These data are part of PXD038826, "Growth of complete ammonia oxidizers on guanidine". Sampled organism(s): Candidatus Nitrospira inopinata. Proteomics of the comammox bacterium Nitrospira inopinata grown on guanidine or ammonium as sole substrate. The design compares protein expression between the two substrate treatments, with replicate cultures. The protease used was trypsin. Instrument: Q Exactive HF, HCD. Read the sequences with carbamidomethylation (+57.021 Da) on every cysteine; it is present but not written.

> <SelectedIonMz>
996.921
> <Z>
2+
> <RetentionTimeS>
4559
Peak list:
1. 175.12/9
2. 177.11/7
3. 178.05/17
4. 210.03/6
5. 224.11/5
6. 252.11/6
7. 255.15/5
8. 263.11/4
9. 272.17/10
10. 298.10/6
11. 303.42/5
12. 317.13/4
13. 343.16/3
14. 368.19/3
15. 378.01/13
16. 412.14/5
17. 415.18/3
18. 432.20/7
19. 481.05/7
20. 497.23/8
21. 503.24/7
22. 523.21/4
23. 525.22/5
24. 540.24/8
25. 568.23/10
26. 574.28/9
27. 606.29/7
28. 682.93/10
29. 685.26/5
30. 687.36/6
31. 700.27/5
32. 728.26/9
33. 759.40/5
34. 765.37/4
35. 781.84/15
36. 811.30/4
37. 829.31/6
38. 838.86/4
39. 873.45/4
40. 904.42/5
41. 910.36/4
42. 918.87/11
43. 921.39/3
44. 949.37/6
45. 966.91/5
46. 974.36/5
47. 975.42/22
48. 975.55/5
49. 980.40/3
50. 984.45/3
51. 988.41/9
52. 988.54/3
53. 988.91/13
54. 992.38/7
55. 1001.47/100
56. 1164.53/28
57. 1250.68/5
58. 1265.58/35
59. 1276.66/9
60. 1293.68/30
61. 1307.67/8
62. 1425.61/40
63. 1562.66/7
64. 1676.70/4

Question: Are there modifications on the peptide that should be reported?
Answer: Yes. On the peptide: carbamylation on the N-terminus.

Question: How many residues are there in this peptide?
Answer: The peptide has 16 residues.

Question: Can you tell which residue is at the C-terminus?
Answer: R, arginine.

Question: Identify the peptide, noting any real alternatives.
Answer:
1) (+43.01)-ICNHCTYPGCLAACPR (85%)

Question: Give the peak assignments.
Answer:
175.12  y1
224.11  internal NH-CO
252.11  internal NH
255.15  y2-NH3
272.17  y2
298.10  internal HC
317.13  b2
412.14  internal CNH
415.18  y3-NH3
432.20  y3
503.24  y4
540.24  a4
568.23  b4
574.28  y5
687.36  y6
700.27  a5
728.26  b5
781.84  y13++
811.30  b6-H2O
829.31  b6
838.86  y14++
904.42  y8
910.36  y15-NH3++
918.87  y15++
974.36  b7-H2O
984.45  y9-NH3
988.41  precursor-NH3++
988.91  precursor-NH3++ isotope
992.38  b7
1001.47  y9
1164.53  y10
1265.58  y11
1425.61  y12
1562.66  y13
1676.70  y14